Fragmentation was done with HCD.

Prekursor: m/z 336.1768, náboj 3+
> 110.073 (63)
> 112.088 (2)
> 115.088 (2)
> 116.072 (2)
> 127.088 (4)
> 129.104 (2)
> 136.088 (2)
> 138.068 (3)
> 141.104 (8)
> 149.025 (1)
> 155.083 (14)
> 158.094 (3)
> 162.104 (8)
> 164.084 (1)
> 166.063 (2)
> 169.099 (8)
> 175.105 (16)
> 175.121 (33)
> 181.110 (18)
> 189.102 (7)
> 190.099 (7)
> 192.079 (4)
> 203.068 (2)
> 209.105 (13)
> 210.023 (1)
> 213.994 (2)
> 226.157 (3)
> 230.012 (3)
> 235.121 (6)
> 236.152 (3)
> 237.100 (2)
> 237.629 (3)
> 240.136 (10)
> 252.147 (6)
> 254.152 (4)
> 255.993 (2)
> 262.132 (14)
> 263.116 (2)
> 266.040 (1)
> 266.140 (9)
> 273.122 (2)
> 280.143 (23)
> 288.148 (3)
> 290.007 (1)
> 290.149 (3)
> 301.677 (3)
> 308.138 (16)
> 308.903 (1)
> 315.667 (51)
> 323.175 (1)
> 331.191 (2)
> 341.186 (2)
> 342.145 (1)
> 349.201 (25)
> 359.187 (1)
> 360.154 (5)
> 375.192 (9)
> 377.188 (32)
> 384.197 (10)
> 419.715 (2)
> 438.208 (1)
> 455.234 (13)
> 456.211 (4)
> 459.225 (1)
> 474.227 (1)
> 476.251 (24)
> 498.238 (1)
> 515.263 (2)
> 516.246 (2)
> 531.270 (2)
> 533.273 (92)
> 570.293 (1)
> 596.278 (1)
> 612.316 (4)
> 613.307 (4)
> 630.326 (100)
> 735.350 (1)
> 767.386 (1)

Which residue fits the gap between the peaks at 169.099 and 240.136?
It works out to 71.037, which fits alanine (A) (residue mass 71.037).

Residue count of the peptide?
Peptide length = 10 residues.

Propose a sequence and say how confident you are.
PAAHPGVSDR
Confidence in the match: secure, 99%

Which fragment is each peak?
imm. H 110.07; imm. R-NH3 112.09; int PG-CO 127.09; a2 141.10; int PG 155.08; y1-NH3 158.09; b2 169.10; y1 175.12; int AH-CO 181.11; b4 2+ 189.10; int SD 203.07; int AH 209.11; int HP 235.12; b5 2+ 237.63; b3 240.14; int PGV 254.15; b6 2+ 266.14; y2-NH3 273.12; int AAH 280.14; y2 290.15; y6 2+ 315.67; int PGVS 341.19; b8 2+ 359.19; y3-NH3 360.15; y7-H2O 2+ 375.19; y7 2+ 384.20; y8 2+ 419.72; y9 2+ 455.23; int PGVSD 456.21; y4-NH3 459.23; y4 476.25; y5-H2O 515.26; y5-NH3 516.25; b6 531.27; y5 533.27; y6-H2O 612.32; y6 630.33; y7 767.39

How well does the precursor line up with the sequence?
The calculated value is m/z 336.1737, and the resulting error is +9.3 ppm.

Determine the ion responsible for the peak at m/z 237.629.
m/z 237.629 is identified as b5 2+, representing the first 5 residues (PAAHP), charge 2+.